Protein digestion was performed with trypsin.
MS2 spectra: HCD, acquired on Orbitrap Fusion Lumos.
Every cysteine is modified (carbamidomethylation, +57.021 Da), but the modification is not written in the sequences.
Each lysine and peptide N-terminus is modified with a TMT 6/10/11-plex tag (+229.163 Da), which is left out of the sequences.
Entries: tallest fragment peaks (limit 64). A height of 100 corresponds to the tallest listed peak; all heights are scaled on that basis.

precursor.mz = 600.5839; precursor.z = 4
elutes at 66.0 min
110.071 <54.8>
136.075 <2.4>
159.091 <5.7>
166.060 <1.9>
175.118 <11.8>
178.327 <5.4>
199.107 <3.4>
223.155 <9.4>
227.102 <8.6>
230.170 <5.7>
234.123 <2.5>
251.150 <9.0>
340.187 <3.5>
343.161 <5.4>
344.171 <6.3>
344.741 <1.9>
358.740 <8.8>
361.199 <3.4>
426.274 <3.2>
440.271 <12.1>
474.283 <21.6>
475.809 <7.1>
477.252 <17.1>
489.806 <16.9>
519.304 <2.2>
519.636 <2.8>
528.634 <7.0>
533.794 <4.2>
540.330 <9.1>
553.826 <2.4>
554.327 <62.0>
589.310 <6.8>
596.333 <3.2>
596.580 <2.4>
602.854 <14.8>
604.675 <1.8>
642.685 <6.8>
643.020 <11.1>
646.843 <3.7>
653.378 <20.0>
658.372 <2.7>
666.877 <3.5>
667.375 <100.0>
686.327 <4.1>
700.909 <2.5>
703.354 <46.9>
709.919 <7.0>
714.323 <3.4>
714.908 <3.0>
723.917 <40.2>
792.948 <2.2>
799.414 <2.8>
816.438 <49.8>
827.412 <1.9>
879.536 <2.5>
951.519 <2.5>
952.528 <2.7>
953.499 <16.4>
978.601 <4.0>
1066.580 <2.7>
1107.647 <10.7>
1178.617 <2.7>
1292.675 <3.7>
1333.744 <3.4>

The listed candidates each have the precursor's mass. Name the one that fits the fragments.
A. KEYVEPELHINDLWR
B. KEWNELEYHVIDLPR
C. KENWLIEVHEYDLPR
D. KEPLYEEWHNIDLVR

Option A. Count of matched b and y ions: 25 for A, 3 for B, 2 for C and 2 for D.

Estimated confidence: 99%
Annotation: 110.07 [imm H] | 136.08 [imm Y] | 159.09 [imm W] | 175.12 [y1] | 199.11 [internal EP-CO] | 223.16 [internal LH-CO] | 227.10 [internal EP] | 230.17 [cleaved tag] | 251.15 [internal LH] | 340.19 [internal PEL] | 343.16 [internal IND] | 344.17 [y2-NH3] | 358.74 [b2++] | 361.20 [y2] | 440.27 [b3++] | 474.28 [y3] | 477.25 [y7++] | 489.81 [b4++] | 528.63 [b9+++] | 533.79 [y8++] | 554.33 [b5++] | 589.31 [y4] | 596.33 [prec-NH3++++] | 596.58 [prec-NH3++++ 13C] | 602.85 [b6++] | 642.69 [b12+++] | 643.02 [b12+++ 13C] | 646.84 [y10++] | 658.37 [b7-H2O++] | 667.38 [b7++] | 686.33 [y5-NH3] | 703.35 [y5] | 714.91 [b8-H2O++] | 723.92 [b8++] | 799.41 [y6-NH3] | 816.44 [y6] | 879.54 [b3] | 953.50 [y7] | 978.60 [b4] | 1066.58 [y8] | 1107.65 [b5] | 1292.68 [y10] | 1333.74 [b7]